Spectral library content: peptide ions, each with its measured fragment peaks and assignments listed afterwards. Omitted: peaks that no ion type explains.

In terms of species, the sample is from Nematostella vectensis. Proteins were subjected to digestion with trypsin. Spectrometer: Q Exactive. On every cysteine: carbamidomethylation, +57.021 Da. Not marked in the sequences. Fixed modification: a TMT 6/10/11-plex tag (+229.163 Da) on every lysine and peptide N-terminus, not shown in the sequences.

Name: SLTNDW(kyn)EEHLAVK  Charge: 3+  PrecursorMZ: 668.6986
[110.071,1.00] (Imm-H), [546.379,0.69] (y(3)), [376.274,0.40] (y(1)), [475.342,0.28] (y(2)), [760.400,0.24] (b(5)), [230.169,0.23] (intact tag)
[1317.622,0.22] (a(9)), [1208.559,0.18] (b(8)), [1345.615,0.16] (b(9)), [796.521,0.15] (y(5)), [1079.516,0.13] (b(7)), [430.284,0.12] (b(2))
[251.149,0.11] (int HL), [223.154,0.09] (int HL-CO), [531.332,0.09] (b(3)), [267.108,0.09] (int EH), [645.374,0.08] (b(4)), [317.201,0.08] (b(1))
[950.474,0.07] (b(6)), [102.055,0.07] (Imm-E), [249.097,0.06] (int EH-H2O), [1458.699,0.04] (b(10)), [1180.561,0.04] (a(8)), [925.563,0.04] (y(6))
[1430.704,0.03] (a(10)), [1529.737,0.03] (b(11)), [1051.522,0.03] (a(7)), [230.076,0.03] (int ND), [513.321,0.02] (b(3)-H2O), [742.391,0.02] (b(5)-H2O)
[1327.607,0.02] (b(9)-H2O), [239.113,0.02] (int EH-CO), [627.363,0.02] (b(4)-H2O), [402.290,0.02] (a(2)), [306.107,0.02] (int DW(kyn)), [378.139,0.02] (int EEH-H2O)
[322.186,0.02] (int HLA), [396.150,0.02] (int EEH), [1190.551,0.02] (b(8)-H2O)
Confidence in the match: good